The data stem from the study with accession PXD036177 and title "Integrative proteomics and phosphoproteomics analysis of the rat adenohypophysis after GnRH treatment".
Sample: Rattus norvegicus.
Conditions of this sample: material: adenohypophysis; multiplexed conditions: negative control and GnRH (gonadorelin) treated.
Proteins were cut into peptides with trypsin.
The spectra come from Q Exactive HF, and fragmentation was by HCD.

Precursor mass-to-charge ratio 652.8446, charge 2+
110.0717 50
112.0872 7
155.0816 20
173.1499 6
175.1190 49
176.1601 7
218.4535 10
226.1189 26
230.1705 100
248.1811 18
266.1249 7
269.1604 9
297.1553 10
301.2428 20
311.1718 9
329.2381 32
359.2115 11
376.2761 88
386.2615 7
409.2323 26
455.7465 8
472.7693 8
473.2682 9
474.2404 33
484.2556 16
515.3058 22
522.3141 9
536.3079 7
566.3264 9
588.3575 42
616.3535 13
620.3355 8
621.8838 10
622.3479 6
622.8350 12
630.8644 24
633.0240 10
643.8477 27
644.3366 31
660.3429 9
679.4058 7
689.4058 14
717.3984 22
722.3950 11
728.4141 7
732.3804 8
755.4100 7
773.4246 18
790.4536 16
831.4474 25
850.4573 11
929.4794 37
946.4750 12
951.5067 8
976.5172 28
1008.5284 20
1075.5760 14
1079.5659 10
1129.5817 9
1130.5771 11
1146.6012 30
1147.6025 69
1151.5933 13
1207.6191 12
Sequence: [TMT6plex]-EDVSLHGYR, probability 99%
Elemental formula: C54[13C]4H90N15[15N]O18 | Theoretical neutral mass: 1303.6724 Da | Mass error: +1.8 ppm | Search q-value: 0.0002 | From protein: Twinfilin-1 (Twf1, Q5RJR2) | Position in protein: 127-135 | Protein's organism: Rattus norvegicus | Stretches of unproven order: none
Peak labels: 175.1190 y1 | 732.3804 y6 | 831.4474 y7 | 946.4750 y8 | 359.2115 b1 | 474.2404 b2 | 660.3429 b4 | 773.4246 b5 | 455.7465 b6^2 | 484.2556 b7^2 | 1130.5771 b8 | 755.4100 b5-H2O | 644.3366 precursor-NH3^2 | 110.0717 immonium H | 112.0872 immonium R-NH3 | 230.1705 whole tag
Probably mixed in: [TMT6plex]-VGETTPDK[TMT6plex] (2+, m/z 652.88): 376.2761 y1 | 386.2615 b2 | 515.3058 b3 | 588.3575 y3 | 616.3535 b4 | 689.4058 y4 | 717.3984 b5 | 790.4536 y5 | 929.4794 b7 | 976.5172 y7